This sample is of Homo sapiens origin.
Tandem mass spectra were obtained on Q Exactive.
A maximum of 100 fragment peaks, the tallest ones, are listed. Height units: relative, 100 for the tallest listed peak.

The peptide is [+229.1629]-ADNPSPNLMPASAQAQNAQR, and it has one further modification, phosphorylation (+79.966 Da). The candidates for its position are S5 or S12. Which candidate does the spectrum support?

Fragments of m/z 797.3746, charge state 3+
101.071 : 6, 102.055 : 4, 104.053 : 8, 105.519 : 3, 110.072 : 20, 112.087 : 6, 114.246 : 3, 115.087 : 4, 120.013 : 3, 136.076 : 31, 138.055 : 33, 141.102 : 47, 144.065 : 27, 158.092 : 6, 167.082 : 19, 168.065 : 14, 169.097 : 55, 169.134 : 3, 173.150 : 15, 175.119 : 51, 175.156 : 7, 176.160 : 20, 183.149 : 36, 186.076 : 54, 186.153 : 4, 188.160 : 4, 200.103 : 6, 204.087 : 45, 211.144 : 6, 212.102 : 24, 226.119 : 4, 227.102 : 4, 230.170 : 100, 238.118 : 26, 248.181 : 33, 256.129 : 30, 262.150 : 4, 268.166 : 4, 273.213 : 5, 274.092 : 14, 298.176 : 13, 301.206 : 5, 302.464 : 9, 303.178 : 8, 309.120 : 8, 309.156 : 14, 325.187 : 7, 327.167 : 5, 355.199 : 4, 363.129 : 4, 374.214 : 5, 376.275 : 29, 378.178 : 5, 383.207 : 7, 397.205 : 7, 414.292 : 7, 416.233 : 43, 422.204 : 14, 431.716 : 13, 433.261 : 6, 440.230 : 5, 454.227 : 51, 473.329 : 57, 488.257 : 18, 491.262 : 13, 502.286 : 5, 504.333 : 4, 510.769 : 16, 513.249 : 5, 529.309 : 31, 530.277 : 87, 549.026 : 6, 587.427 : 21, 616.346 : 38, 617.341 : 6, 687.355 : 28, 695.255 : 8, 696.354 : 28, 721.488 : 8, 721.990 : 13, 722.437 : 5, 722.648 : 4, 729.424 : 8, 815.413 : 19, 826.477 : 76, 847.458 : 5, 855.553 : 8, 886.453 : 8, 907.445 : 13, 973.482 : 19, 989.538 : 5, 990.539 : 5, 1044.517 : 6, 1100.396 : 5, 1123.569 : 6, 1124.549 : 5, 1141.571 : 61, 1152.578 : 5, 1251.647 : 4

y9 at 973.482, y10 at 1044.517 and y11 at 1141.571 can be matched with the modification on S5, but not with it on S12. It sits on S5: [+229.1629]-ADNPS[+79.9663]PNLMPASAQAQNAQR.

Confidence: confident
Peak assignments:
* 101.07 = imm(Q)
* 104.05 = imm(M)
* 112.09 = imm(R-NH3)
* 158.09 = y1-NH3
* 175.12 = y1
* 230.17 = tag ion
* 238.12 = PAS-H2O internal
* 256.13 = PAS internal
* 273.21 = a1
* 301.21 = b1
* 303.18 = y2
* 325.19 = PNL internal
* 327.17 = PASA internal
* 374.21 = y3
* 416.23 = b2
* 488.26 = y4
* 502.29 = a3
* 513.25 = b3-NH3
* 530.28 = b3
* 687.36 = y6
* 696.35 = b5-H3PO4
* 815.41 = y7
* 886.45 = y8
* 907.45 = b7-H3PO4
* 973.48 = y9
* 1044.52 = y10
* 1123.57 = y11-H2O
* 1124.55 = y11-NH3
* 1141.57 = y11